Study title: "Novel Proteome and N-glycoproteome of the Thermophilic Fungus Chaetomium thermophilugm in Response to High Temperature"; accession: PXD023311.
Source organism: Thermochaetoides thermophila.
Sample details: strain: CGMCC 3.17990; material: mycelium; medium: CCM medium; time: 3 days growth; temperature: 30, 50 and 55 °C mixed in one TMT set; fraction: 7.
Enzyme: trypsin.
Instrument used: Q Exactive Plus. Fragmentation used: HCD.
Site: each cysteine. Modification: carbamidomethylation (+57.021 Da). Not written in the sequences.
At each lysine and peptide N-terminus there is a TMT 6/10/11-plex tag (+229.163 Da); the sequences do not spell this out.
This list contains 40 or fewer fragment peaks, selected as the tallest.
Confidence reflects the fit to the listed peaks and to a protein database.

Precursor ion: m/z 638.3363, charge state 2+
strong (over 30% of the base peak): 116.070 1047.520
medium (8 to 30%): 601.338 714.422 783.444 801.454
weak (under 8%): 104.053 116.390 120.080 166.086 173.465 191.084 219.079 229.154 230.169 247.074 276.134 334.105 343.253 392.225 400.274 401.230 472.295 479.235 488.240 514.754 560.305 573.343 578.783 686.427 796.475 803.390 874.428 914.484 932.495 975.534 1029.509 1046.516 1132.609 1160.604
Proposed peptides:
#1 LEELSMDLP, very high
Modified residues: only the fixed ones | Chemical formula: C53[13C]4H95N10[15N]O19S | Monoisotopic mass: 1274.6631 Da | Mass error: -4.0 ppm | Matched intensity: 86% | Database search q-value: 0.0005
Peak identities:
mz,ion
104.053,immonium M
116.070,y1
191.084,SM-CO internal
219.079,SM internal
229.154,y2
230.169,intact tag
247.074,MD internal
334.105,SMD internal
343.253,b1
472.295,b2
573.343,a3
601.338,b3
686.427,a4
714.422,b4
783.444,b5-H2O
801.454,b5
914.484,b6-H2O
932.495,b6
1029.509,b7-H2O
1047.520,b7
1132.609,a8
1160.604,b8